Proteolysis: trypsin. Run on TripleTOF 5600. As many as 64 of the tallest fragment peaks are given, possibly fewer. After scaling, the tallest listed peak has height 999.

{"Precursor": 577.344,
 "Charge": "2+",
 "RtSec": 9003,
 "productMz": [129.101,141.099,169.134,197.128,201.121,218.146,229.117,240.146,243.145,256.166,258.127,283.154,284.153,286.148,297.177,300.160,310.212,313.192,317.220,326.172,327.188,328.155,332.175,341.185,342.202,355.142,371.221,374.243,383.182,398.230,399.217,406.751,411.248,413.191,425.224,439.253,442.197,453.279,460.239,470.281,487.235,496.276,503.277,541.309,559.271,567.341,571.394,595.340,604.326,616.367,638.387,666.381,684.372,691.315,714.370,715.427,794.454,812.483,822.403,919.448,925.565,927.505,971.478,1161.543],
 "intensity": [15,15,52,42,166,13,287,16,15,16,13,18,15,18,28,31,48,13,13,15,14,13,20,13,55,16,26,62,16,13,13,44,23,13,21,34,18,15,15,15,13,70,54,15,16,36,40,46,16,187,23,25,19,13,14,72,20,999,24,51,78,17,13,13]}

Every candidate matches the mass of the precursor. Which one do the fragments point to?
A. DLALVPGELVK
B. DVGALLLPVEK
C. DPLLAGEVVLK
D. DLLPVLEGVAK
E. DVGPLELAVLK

D. Matched b and y ions by option: 4 for A, 0 for B, 3 for C, 12 for D and 0 for E.

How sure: confident, 99%
Matched peaks: 129.101 (y1-H2O), 169.134 (internal PV-CO), 197.128 (internal PV), 201.121 (a2), 218.146 (y2), 229.117 (b2), 310.212 (internal LPV), 317.220 (y3), 342.202 (b3), 374.243 (y4), 398.230 (y8-NH3 2+), 406.751 (y8 2+), 439.253 (b4), 496.276 (internal PVLEG), 503.277 (y5), 595.340 (internal PVLEGV), 616.367 (y6), 715.427 (y7), 812.483 (y8), 925.565 (y9)